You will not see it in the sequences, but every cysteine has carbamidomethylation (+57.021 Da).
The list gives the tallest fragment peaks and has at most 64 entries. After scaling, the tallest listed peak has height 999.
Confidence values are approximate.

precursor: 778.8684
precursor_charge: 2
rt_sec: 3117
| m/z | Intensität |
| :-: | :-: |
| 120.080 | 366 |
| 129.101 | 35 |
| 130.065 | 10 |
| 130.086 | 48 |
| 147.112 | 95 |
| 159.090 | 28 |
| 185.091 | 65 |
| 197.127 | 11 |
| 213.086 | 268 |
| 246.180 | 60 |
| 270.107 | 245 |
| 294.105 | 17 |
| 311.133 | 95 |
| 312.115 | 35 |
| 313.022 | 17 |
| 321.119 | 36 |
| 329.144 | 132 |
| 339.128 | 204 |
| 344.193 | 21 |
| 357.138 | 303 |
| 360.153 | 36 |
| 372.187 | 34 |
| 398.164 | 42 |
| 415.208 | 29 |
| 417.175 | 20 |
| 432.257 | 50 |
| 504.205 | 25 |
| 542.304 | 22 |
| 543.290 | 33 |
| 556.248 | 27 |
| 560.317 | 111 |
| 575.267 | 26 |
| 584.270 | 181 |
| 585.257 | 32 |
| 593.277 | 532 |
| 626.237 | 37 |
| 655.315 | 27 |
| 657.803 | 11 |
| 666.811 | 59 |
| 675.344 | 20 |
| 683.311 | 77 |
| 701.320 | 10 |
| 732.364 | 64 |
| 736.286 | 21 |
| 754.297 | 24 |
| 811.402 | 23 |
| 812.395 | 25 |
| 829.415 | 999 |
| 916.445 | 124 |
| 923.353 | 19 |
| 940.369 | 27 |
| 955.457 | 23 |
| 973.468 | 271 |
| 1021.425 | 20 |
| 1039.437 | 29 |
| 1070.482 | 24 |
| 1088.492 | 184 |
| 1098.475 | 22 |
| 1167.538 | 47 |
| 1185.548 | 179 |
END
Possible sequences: {"[-17.0265]-QLFPDGSPGDQWVK": "very high"}
PTMs: cyclisation to pyroglutamate on the N-terminus | Theoretical neutral mass: 1555.7307 Da | Backbone bonds with an ion: 12 of 13 | Organism: Homo sapiens
Fragment assignments:
m/z 147.112: y1
m/z 246.180: y2
m/z 432.257: y3
m/z 560.317: y4
m/z 675.344: y5
m/z 732.364: y6
m/z 829.415: y7
m/z 415.208: y7++
m/z 916.445: y8
m/z 973.468: y9
m/z 1088.492: y10
m/z 1185.548: y11
m/z 593.277: y11++
m/z 666.811: y12++
m/z 372.187: b3
m/z 584.270: b5
m/z 129.101: y1-H2O
m/z 130.086: y1-NH3
m/z 542.304: y4-H2O
m/z 543.290: y4-NH3
m/z 811.402: y7-H2O
m/z 812.395: y7-NH3
m/z 955.457: y9-H2O
m/z 1070.482: y10-H2O
m/z 1167.538: y11-H2O
m/z 657.803: y12-H2O++
m/z 197.127: a2
m/z 344.193: a3
m/z 185.091: int. SP
m/z 213.086: int. PD
m/z 270.107: int. PDG
m/z 357.138: int. PDGS
m/z 360.153: int. FPD
m/z 398.164: int. PGDQ
m/z 417.175: int. FPDG
m/z 683.311: int. PGDQWV
m/z 120.080: F immonium
m/z 159.090: W immonium

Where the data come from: The sample originates from Homo sapiens. Acquired with HCD fragmentation.